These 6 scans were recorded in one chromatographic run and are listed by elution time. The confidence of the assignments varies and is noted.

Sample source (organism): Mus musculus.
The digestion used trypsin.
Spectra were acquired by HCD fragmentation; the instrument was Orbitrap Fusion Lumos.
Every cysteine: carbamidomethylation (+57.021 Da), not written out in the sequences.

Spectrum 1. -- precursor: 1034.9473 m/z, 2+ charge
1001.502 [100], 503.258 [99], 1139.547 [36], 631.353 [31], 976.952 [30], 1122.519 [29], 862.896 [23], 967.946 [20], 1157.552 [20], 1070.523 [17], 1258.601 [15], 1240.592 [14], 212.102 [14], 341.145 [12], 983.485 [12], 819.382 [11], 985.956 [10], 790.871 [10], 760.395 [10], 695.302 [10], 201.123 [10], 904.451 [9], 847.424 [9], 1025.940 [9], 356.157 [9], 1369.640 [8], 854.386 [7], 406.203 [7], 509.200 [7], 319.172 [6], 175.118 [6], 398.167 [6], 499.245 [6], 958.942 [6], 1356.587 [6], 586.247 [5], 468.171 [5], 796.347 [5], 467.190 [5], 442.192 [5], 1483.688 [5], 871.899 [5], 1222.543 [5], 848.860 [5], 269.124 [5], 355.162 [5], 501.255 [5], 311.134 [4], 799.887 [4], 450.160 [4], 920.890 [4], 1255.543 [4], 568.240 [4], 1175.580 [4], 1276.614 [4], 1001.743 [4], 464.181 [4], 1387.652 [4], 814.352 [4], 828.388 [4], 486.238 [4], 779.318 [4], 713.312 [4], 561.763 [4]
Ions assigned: y1 (175.118), y3 (319.172), y4 (406.203), y5 (503.258), y6 (631.353), y7 (760.395), y8 (847.424), y9 (904.451), y10 (1001.502), y10(2+) (501.255), y12 (1255.543), y13 (1356.587), y16(2+) (848.860), y18(2+) (920.890), b7 (713.312), b8 (814.352), y10-H2O (983.485), y11-H3PO4 (1070.523), y12-H3PO4 (1157.552), y13-H3PO4 (1258.601), y14-H3PO4 (1387.652), y17-H3PO4(2+) (828.388), y18-H3PO4(2+) (871.899), b4-H2O (355.162), b7-H2O (695.302), b8-H2O (796.347), a2 (201.123), parent-H3PO4(2+) (985.956), parent-H2O(2+) (1025.940), internal PN (212.102), internal GPN (269.124), internal PNE (341.145), internal SGPN (356.157), internal GPNE (398.167), internal PNET (442.192)
Peptide matches:
* EVSGPNETSS(+79.97)PGSEKPSGSR (very strong)
Formula: C79H130N25O38P
Bonds covered: 13 of 19
Organism: Mus musculus
Order not fixed by the main ion series: E1-V2, S3-G4, P5-E7, S9-S10, G18-S19

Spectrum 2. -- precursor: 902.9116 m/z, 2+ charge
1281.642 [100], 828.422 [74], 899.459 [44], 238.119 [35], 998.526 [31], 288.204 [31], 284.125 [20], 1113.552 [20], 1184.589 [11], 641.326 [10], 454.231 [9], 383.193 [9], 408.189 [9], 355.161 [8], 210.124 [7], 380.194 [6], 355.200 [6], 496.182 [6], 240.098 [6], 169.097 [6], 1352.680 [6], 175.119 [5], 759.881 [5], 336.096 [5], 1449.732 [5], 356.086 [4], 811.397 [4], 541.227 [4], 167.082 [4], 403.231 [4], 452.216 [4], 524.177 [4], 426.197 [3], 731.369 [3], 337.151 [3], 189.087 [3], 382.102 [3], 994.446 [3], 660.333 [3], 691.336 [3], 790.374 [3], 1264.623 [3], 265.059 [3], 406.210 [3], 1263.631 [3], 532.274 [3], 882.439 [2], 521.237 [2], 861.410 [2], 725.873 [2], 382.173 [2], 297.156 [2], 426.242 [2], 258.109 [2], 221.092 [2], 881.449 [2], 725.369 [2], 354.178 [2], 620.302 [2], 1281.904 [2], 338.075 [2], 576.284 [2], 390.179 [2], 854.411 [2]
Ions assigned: y1 (175.119), y2 (288.204), y3 (403.231), y4 (532.274), y5 (660.333), y6 (731.369), y7 (828.422), y8 (899.459), y9 (998.526), y10 (1113.552), y11 (1184.589), y12 (1281.642), y12(2+) (641.326), y13 (1352.680), y14 (1449.732), y14(2+) (725.369), b2 (189.087), b3 (356.086), b5 (524.177), y7-NH3 (811.397), y8-H2O (881.449), y8-NH3 (882.439), y12-H2O (1263.631), y12-NH3 (1264.623), y15-H3PO4(2+) (759.881), b3-H3PO4 (258.109), b3-H2O (338.075), b4-H3PO4 (355.161), b5-H3PO4 (426.197), a5 (496.182), internal PA (169.097), internal S(+79.97)P (265.059), internal PAD (284.125), internal PAQ (297.156), internal S(+79.97)PA (336.096), internal PADV (383.193), internal PAPAD (452.216), internal PADVA (454.231), internal PAQED (541.227), y14(2+) isotope (725.873)
Peptide matches:
* STS(+79.97)PAPADVAPAQEDLR (very strong)
Formula: C72H118N21O31P
Bonds covered: 15 of 16
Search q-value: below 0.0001
Organism: Mus musculus
Order not fixed by the main ion series: S1-T2

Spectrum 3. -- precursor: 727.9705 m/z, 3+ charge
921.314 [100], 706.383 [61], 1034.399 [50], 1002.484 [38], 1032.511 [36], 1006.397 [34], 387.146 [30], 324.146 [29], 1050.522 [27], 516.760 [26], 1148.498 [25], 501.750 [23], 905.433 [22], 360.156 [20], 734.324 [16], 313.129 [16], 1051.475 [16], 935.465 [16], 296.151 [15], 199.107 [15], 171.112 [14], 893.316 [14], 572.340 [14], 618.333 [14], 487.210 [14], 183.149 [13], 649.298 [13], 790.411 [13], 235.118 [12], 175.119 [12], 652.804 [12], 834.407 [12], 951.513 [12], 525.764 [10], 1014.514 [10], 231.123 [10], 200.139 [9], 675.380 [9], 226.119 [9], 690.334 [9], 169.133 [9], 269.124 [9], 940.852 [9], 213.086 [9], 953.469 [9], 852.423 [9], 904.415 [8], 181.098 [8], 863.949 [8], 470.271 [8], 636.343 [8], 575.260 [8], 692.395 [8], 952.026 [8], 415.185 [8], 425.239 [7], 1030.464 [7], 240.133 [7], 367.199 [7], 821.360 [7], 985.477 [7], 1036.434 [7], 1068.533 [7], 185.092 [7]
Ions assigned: y6 (734.324), y7 (821.360), y10 (1148.498), b2 (324.146), b3 (487.210), b7 (921.314), b8 (1034.399), y6-H3PO4 (636.343), y8-H3PO4 (852.423), y9-H3PO4 (953.469), y10-H3PO4 (1050.522), y10-H3PO4(2+) (525.764), a2 (296.151), a7 (893.316), a8 (1006.397), internal PTES (415.185), internal PTESPH (649.298)
Peptide matches:
* HWYCCGGLPTESPHS(+79.97)SVK (weak)
* HWYCCGGLPTESPHSS(+79.97)VK (weak)
Too few site-determining ions to place the modification firmly.
Organism: Mus musculus

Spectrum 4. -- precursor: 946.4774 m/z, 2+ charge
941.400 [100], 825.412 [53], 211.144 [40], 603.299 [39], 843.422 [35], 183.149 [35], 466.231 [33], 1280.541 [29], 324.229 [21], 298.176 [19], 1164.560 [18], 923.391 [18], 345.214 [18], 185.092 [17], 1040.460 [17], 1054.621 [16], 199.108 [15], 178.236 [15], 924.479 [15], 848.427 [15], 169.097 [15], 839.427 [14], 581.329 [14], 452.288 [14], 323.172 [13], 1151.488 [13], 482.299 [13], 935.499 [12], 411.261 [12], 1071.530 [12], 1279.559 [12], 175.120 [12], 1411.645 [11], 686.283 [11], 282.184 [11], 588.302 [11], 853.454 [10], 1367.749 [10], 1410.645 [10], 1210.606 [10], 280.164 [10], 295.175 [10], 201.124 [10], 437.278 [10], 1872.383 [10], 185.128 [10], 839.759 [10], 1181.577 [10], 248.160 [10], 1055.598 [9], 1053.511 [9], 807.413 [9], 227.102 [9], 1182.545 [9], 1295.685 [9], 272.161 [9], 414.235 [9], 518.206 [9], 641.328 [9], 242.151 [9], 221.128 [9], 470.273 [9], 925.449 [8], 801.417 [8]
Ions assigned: y2 (248.160), y3 (345.214), y6 (686.283), y9 (941.400), y10 (1040.460), y13 (1410.645), b2 (185.128), b3 (272.161), b5 (482.299), y4-H3PO4 (414.235), y6-H3PO4 (588.302), y9-H3PO4 (843.422), y9-H2O (923.391), y11-H3PO4 (1071.530), y11-H2O (1151.488), y12-H2O (1279.559), y12-NH3 (1280.541), internal LSP-H2O (280.164), internal LSP (298.176), internal PLL (324.229), internal LSPL (411.261), internal PLLQ (452.288), internal PLLQE (581.329), y13 isotope (1411.645)
Peptide matches:
* ALSPLLQEVPSASSS(+79.97)PTK (strong)
* ALSPLLQEVPSASS(+79.97)SPTK (very weak)
Too few site-determining ions to place the modification firmly.
Formula: C79H135N20O31P
Bonds covered: 8 of 17
Organism: Mus musculus
Order not fixed by the main ion series: A1-L2, P4-L5, L6-E8, P10-A12, S13-S15, T17-K18

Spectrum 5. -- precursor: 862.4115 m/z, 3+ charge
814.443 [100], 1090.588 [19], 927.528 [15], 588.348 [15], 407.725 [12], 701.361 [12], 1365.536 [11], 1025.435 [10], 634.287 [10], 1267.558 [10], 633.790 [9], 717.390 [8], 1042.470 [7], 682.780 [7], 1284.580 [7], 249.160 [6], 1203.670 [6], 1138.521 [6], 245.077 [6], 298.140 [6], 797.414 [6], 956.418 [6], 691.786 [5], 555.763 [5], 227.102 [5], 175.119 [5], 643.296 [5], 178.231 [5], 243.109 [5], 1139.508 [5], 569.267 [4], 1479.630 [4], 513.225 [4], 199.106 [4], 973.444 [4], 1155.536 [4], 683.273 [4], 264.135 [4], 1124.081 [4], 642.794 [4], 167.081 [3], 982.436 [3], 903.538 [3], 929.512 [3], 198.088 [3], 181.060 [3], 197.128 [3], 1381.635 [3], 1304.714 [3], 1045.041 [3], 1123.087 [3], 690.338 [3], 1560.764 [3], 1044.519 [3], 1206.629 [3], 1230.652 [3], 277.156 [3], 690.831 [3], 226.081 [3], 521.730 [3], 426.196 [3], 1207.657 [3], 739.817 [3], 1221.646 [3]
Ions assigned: y5 (588.348), y6 (717.390), y7 (814.443), y7(2+) (407.725), y8 (927.528), y9 (1090.588), y10 (1203.670), b2 (243.109), b9 (973.444), b12(2+) (691.786), y7-NH3 (797.414), y20-H3PO4(2+) (1123.087), b2-NH3 (226.081), b10-H3PO4(2+) (521.730), b11-H3PO4 (1155.536), b12-H3PO4 (1284.580), b12-NH3 (1365.536), b12-H3PO4(2+) (642.794), b12-H2O(2+) (682.780), b12-NH3(2+) (683.273), b13-NH3(2+) (739.817), internal PE-CO (199.106), internal PE (227.102), internal IY-CO (249.160), internal IY (277.156), internal PEA (298.140), internal PEAQ (426.196), b12-H3PO4(2+) isotope (643.296)
Peptide matches:
* QNSATERADS(+79.97)IEIYIPEAQTRL (strong)
Formula: C106H174N31O42P
Bonds covered: 8 of 21
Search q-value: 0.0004
Organism: Mus musculus
Order not fixed by the main ion series: Q1-N2, S3-D9, S10-E12, A18-L22

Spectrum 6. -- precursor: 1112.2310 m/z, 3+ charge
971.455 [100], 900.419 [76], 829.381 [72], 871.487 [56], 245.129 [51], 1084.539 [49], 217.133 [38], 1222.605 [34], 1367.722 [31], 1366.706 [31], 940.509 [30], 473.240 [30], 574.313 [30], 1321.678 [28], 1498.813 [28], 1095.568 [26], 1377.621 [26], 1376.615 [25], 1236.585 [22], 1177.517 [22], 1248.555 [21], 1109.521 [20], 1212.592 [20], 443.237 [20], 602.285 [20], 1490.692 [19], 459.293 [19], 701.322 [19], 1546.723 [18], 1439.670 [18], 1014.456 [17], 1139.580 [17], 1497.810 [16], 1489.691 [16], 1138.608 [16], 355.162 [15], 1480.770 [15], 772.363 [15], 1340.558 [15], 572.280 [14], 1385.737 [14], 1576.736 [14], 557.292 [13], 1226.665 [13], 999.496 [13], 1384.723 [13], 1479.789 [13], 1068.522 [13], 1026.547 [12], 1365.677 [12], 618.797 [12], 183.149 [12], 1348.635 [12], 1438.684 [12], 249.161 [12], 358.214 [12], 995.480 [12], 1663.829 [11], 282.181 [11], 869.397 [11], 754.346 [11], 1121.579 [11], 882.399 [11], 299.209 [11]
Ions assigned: y4 (459.293), y5 (574.313), y8 (871.487), y11 (1236.585), y11(2+) (618.797), y22(2+) (1212.592), b3 (299.209), b10 (1026.547), b11(2+) (557.292), b12 (1226.665), b14 (1384.723), b15 (1497.810), b27(2+) (1438.684), y9-H3PO4 (940.509), y11-H3PO4 (1138.608), y14-NH3 (1576.736), b3-NH3 (282.181), b11-H2O (1095.568), b14-H2O (1366.706), b14-NH3 (1367.722), b15-H2O (1479.789), b15-NH3 (1480.770), internal IPF (358.214), internal PFID (473.240), internal PFIDE (602.285), b14 isotope (1385.737), b15 isotope (1498.813)
Peptide matches:
* KVAPLATTEDSLASIPFIDEPTS(+79.97)PSIDLQAK (strong)
Formula: C145H237N34O53P
Bonds covered: 11 of 30
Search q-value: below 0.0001
Organism: Mus musculus
Order not fixed by the main ion series: K1-A3, P4-E9, A13-S14, P16-E20, P21-S23, P24-I26, L28-K31